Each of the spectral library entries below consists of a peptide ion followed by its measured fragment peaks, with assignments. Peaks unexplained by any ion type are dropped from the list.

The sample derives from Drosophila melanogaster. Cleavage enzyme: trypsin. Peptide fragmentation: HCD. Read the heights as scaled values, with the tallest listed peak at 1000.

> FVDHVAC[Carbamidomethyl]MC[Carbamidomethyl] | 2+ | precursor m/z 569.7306
104.05|241 "imm M"
110.07|193 "imm H"
120.08|382 "imm F"
133.04|350 "imm C(cam)"
179.05|1000 "y1+"
219.15|159 "a2+"
310.09|184 "y2+"
352.16|94 "internal-VDH"
471.24|102 "a4+"
499.23|176 "b4+"
598.30|215 "b5+"
669.34|284 "b6+"
801.38|108 "a7+"
829.37|240 "b7+"
Probability: 99%

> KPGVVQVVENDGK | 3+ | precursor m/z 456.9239
101.07|238 "imm Q"
129.10|1000 "y1-H2O+"
130.09|231 "y1-NH3+"
147.11|482 "y1+"
183.11|119 "b4-NH3++"
204.13|205 "y2+"
226.16|662 "b2+"
382.25|130 "b4+"
433.21|151 "y4+"
481.32|186 "b5+"
562.25|240 "y5+"
609.37|277 "b6+"
661.32|197 "y6+"
708.44|167 "b7+"
Probability: 99%